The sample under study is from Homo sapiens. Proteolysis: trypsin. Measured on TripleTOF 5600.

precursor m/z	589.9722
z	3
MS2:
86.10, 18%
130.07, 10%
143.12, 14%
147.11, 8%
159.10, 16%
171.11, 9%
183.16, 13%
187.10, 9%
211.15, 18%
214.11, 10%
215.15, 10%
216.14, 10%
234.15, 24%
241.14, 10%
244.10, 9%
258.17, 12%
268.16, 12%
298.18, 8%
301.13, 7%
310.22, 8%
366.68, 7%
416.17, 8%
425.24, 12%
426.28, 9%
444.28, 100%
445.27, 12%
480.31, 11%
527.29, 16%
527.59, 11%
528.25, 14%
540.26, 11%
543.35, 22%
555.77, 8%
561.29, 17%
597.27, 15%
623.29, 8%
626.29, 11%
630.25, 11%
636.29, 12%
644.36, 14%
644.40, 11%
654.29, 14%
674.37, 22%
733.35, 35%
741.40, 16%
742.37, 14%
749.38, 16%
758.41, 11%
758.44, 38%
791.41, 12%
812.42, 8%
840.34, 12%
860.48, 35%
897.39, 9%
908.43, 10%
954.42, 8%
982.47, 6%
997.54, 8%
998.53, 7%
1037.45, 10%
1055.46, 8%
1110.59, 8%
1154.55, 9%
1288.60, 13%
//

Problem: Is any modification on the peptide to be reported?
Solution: No, there is none to report.

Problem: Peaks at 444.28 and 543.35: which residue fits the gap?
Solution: Gap of 99.07 observed, consistent with residue mass 99.07 for valine (V).

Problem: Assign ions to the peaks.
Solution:
* 147.11 = y1
* 234.15 = y2
* 444.28 = y4
* 543.35 = y5
* 644.40 = y6
* 758.44 = y7
* 1288.60 = y12
* 171.11 = b2
* 268.16 = b3
* 480.31 = b5
* 426.28 = y4-H2O
* 636.29 = y12-NH3(2+)
* 742.37 = y14-NH3(2+)
* 749.38 = b8-H2O
* 86.10 = imm(L/I)

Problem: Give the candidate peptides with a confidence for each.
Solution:
1. GLPLVDDGGWNTVPISK [confident]

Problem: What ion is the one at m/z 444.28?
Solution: You are looking at y4 at m/z 444.28, which corresponds to the last 4 residues (PISK), charge 1+.

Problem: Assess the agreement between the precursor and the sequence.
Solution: Theory gives m/z 589.9807; the error is then -14.4 ppm.